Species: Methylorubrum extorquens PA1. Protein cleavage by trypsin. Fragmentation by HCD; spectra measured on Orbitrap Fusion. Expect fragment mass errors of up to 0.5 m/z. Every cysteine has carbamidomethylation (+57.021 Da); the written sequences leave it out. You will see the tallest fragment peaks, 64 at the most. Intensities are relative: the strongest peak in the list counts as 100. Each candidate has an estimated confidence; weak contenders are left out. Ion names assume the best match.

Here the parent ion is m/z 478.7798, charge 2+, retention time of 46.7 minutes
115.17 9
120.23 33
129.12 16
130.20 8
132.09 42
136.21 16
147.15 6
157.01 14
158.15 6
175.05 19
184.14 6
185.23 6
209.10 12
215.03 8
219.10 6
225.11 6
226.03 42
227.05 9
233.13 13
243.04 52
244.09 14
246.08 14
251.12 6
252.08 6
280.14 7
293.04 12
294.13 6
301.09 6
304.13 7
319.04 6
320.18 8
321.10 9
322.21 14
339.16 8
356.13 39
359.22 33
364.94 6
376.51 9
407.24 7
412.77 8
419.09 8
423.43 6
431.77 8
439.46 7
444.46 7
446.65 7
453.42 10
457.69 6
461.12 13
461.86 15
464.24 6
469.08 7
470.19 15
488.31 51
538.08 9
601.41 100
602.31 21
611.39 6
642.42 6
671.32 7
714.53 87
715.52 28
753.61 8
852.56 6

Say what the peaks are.
157.01 y1-H2O+; 175.05 y1+; 215.03 a2+; 225.11 b2-H2O+; 226.03 b2-NH3+; 243.04 b2+; 246.08 y2+; 339.16 b3-NH3+; 356.13 b3+; 359.22 y3+; 488.31 y4+; 601.41 y5+; 602.31 y5+ M+1; 714.53 y6+; 715.52 y6+ M+1

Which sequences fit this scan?
NQLLEIAR, confident

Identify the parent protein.
Chemotaxis protein CheA (KEC54_08825, A0AAX3WJD4), residues 253 to 260 (other genes whose proteins hold it: 1).